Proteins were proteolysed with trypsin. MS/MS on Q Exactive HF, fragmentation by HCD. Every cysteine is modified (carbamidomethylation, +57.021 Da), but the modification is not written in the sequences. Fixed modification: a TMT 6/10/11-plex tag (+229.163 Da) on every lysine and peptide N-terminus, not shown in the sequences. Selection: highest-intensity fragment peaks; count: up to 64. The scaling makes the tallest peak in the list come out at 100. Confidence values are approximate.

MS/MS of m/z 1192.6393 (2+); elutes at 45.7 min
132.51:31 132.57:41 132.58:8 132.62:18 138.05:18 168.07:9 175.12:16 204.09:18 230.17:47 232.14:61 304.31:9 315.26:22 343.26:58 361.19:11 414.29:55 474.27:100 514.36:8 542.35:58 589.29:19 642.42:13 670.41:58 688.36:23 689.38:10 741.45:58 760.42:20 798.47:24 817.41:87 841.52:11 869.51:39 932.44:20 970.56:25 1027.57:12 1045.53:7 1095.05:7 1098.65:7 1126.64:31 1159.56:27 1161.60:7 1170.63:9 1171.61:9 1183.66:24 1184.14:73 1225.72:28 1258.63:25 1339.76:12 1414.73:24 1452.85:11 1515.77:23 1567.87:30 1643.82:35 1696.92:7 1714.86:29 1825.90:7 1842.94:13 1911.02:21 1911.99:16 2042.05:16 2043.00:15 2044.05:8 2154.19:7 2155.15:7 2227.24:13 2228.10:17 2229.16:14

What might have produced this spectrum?
LAQQAGATGVVNIDEVDLEGR
Conf.: high
Alternatives: none close

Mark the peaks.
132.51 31 n/a
132.57 41 n/a
132.58 8 n/a
132.62 18 n/a
138.05 18 n/a
168.07 9 n/a
175.12 16 y1
204.09 18 n/a
230.17 47 cleaved tag
232.14 61 y2
304.31 9 n/a
315.26 22 a1
343.26 58 b1
361.19 11 y3
414.29 55 b2
474.27 100 y4
514.36 8 a3
542.35 58 b3
589.29 19 y5
642.42 13 a4
670.41 58 b4
688.36 23 y6
689.38 10 n/a
741.45 58 b5
760.42 20 n/a
798.47 24 b6
817.41 87 y7
841.52 11 a7
869.51 39 b7
932.44 20 y8
970.56 25 b8
1027.57 12 b9
1045.53 7 y9
1095.05 7 n/a
1098.65 7 a10
1126.64 31 b10
1159.56 27 y10
1161.60 7 n/a
1170.63 9 n/a
1171.61 9 n/a
1183.66 24 n/a
1184.14 73 prec-NH3²⁺
1225.72 28 b11
1258.63 25 y11
1339.76 12 b12
1414.73 24 y13
1452.85 11 b13
1515.77 23 y14
1567.87 30 b14
1643.82 35 y16
1696.92 7 b15
1714.86 29 y17
1825.90 7 y18-NH3
1842.94 13 y18
1911.02 21 b17
1911.99 16 n/a
2042.05 16 y20
2043.00 15 n/a
2044.05 8 n/a
2154.19 7 n/a
2155.15 7 n/a
2227.24 13 n/a
2228.10 17 n/a
2229.16 14 n/a

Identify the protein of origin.
Lamin B2 (Lmnb2, D3ZLC1), residues 460 to 480.

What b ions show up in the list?
b1, b2, b3, b4, b5, b6, b7, b8, b9, b10, b11, b12, b13, b14, b15 and b17.

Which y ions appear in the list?
y1, y2, y3, y4, y5, y6, y7, y8, y9, y10, y11, y13, y14, y16, y17, y18 and y20.

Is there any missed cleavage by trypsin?
Missed cleavages: none.